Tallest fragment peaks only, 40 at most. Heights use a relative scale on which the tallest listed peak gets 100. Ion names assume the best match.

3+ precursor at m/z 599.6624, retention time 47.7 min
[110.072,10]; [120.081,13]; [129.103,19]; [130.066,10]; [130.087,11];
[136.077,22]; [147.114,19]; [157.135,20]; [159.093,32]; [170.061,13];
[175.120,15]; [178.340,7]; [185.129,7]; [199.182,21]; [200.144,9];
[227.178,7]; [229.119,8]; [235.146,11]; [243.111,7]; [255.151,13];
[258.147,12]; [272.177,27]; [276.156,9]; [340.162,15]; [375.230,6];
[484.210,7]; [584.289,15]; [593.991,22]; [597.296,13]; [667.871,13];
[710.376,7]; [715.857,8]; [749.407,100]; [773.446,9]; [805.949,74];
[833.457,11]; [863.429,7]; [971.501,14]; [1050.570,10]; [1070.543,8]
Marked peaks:
175.120,y1
1050.570,y9
667.871,y11++
749.407,y12++
805.949,y13++
272.177,a2
593.991,prec-NH3+++
199.182,internal LL-CO
227.178,internal LL
110.072,Imm-H
136.077,Imm-Y
159.093,Imm-W
ID: WLYQRPQ(deam)ASHQLLR
Confidence: toss-up, 45%
Alternatives: WLYQRPQASHQ(deam)LLR (long shot, 35%); none of these (long shot, 20%)
The doubt is over which residue is modified.

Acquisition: Sample: Homo sapiens. Sample details: strain: RKO; material: cell lysate; health: colorectal cancer; treatment: glyceraldehyde 3-phosphate. The digest was prepared with trypsin. Instrument = Orbitrap Fusion Lumos; fragmentation = HCD.